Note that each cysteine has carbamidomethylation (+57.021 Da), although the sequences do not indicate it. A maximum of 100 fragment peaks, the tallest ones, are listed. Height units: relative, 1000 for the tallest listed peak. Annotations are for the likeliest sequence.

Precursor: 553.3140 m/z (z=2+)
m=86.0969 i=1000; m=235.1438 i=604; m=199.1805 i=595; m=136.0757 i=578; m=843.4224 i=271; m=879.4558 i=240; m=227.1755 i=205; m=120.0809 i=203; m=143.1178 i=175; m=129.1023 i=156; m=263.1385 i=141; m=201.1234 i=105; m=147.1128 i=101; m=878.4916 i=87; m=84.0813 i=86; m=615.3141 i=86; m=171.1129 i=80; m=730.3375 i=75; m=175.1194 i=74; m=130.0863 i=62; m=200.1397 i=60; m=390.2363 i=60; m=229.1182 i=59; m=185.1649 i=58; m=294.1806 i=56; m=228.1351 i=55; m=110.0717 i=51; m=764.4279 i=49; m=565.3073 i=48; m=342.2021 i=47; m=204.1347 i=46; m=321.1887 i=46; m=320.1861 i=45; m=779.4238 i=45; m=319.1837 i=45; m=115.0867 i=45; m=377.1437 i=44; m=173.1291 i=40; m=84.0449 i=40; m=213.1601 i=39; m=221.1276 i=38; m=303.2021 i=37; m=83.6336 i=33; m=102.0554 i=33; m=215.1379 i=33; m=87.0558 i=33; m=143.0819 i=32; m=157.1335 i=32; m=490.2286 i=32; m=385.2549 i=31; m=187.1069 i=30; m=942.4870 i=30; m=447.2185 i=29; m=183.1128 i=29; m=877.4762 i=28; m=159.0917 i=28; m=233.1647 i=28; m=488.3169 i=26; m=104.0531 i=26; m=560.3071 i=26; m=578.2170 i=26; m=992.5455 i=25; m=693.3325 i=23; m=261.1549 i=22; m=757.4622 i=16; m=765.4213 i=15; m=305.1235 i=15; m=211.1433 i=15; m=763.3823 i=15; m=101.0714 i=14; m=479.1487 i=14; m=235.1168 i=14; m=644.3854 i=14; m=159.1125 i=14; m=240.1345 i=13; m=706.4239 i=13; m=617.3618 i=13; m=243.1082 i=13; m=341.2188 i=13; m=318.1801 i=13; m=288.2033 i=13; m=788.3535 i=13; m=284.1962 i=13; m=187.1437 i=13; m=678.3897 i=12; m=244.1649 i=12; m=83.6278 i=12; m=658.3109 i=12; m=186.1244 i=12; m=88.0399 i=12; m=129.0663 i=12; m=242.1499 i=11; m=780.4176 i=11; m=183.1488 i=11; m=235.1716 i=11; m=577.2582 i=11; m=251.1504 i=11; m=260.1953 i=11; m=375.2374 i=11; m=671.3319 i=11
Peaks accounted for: 147.1128 -> y1; 204.1347 -> y2; 303.2021 -> y3; 390.2363 -> y4; 617.3618 -> y6; 764.4279 -> y7; 879.4558 -> y8; 992.5455 -> y9; 227.1755 -> b2; 342.2021 -> b3; 129.1023 -> y1-H2O; 130.0863 -> y1-NH3; 186.1244 -> y2-H2O; 187.1069 -> y2-NH3; 942.4870 -> b9-NH3; 199.1805 -> a2; 377.1437 -> int. DFN; 490.2286 -> int. IDFN; 84.0813 -> Imm-K-NH3; 86.0969 -> Imm-L/I; 87.0558 -> Imm-N; 88.0399 -> Imm-D; 120.0809 -> Imm-F
Sequence: LIDFNLSVGK, 99%
Molecular formula: C51H84N12O15
Calculated monoisotopic mass: 1104.6179 Da
Error: -4.0 ppm
Intensity explained: 44%
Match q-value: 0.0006
Measured neutral mass: 1104.613 Da
Residues whose order the peaks leave open: N5-L6

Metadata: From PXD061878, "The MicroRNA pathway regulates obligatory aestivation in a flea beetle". This one is from Psylliodes chrysocephalus. Conditions of this sample: material: whole body, adult females (pool of 4). Proteins were proteolysed with trypsin. The peptide ions were fragmented by HCD; the mass spectrometer was Q Exactive.